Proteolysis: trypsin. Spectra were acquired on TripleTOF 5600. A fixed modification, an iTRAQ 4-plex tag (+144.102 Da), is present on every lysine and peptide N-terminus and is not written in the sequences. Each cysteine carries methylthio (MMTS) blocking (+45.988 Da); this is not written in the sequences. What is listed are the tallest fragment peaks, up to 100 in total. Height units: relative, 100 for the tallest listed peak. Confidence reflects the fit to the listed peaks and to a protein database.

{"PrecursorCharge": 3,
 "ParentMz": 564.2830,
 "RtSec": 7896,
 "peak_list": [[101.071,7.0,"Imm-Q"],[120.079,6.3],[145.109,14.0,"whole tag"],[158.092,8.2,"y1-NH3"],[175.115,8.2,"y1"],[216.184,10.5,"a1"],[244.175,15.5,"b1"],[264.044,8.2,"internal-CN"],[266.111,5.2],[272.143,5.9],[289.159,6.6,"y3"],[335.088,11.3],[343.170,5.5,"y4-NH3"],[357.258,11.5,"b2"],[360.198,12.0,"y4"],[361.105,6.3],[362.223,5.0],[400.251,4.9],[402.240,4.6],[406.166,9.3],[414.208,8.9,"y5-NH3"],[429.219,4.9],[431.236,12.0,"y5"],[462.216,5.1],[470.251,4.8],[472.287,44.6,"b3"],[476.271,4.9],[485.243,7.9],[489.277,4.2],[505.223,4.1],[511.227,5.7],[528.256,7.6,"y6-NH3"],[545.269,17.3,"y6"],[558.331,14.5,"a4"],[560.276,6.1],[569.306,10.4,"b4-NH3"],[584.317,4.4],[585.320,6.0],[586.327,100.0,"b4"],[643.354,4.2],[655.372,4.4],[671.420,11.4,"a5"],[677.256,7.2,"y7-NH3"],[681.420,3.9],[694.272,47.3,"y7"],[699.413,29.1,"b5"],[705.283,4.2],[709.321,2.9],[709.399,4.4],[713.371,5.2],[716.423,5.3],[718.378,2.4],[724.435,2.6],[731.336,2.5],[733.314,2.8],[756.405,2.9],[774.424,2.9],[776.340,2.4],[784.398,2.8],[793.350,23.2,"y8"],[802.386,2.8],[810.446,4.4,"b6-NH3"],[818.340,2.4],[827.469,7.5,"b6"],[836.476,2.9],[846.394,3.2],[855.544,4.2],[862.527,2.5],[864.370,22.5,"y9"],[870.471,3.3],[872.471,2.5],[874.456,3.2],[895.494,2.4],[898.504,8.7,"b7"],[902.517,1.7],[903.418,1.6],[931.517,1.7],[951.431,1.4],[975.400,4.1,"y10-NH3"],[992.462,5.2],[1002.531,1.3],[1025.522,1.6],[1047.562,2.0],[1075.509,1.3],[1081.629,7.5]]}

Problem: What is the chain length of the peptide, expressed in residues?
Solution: The peptide has 15 residues.

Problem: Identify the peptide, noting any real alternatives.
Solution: VLDNLQAVCNAAGGR (confidence 99%)

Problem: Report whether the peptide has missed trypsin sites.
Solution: No missed cleavages.

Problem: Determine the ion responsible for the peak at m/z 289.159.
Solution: The annotation at m/z 289.159 is y3, which stands for the last 3 residues (GGR), charge 1+.